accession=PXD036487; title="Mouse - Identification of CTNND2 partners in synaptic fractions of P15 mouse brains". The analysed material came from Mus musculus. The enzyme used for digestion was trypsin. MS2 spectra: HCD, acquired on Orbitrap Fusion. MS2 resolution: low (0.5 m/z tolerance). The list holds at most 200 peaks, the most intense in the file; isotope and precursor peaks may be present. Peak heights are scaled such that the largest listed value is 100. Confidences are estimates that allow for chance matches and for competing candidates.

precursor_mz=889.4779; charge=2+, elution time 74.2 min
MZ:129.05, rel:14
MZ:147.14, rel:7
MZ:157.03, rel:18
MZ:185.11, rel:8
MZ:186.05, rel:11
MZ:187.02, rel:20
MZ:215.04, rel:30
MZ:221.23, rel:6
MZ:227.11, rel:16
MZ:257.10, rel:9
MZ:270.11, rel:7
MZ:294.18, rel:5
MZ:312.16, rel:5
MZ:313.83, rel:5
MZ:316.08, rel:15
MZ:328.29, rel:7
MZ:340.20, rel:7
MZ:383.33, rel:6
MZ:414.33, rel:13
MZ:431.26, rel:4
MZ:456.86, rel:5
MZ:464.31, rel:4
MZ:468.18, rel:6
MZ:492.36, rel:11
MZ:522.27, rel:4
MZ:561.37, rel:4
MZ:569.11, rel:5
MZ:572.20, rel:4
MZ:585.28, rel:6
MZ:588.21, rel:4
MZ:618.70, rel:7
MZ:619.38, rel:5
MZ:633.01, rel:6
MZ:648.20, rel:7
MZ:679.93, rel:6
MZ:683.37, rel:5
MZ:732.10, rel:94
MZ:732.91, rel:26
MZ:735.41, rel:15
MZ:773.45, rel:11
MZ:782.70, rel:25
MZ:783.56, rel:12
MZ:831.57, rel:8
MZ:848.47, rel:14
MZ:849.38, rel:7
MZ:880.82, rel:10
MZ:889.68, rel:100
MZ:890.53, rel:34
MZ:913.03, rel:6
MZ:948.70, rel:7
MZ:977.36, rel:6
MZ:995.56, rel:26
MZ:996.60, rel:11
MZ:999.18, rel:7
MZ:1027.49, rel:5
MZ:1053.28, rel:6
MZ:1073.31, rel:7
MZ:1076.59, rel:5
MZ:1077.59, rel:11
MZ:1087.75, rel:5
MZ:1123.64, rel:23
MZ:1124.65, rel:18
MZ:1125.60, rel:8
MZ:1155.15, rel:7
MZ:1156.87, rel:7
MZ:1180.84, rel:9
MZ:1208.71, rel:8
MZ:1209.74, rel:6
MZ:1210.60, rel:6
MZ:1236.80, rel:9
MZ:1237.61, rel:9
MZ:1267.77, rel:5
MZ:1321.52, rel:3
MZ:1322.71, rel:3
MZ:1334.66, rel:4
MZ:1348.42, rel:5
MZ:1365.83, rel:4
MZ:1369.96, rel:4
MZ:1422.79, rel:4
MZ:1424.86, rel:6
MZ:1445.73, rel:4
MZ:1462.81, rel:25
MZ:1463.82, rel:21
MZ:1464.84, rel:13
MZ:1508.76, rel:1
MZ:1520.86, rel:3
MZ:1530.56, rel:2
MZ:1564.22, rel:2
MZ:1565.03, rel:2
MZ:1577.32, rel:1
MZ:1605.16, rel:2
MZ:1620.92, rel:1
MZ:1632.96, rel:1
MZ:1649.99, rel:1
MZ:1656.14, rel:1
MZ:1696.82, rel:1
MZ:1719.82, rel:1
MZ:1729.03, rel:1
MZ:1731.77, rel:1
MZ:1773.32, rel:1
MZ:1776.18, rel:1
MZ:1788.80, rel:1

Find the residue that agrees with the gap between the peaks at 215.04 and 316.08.
A difference of 101.04 is observed; it matches threonine (T), residue mass 101.05.

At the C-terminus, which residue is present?
K = lysine.

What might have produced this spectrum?
1) DVTPEIQFLSRPTFK | 0.99

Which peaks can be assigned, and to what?
129.05 → y1-H2O
147.14 → y1
187.02 → a2
215.04 → b2
294.18 → y2
316.08 → b3
492.36 → y4
732.10 → y12(2+)
735.41 → y6
773.45 → y13-H2O(2+)
782.70 → y13(2+)
848.47 → y7
849.38 → y7 isotope
995.56 → y8
996.60 → y8 isotope
1123.64 → y9
1124.65 → y9 isotope
1236.80 → y10
1445.73 → y12-NH3
1462.81 → y12
1463.82 → y12 isotope

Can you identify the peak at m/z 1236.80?
Ion y10 is the peak at m/z 1236.80: the last 10 residues (IQFLSRPTFK), charge 1+.

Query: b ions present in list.
b2 and b3.

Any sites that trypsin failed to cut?
None were missed.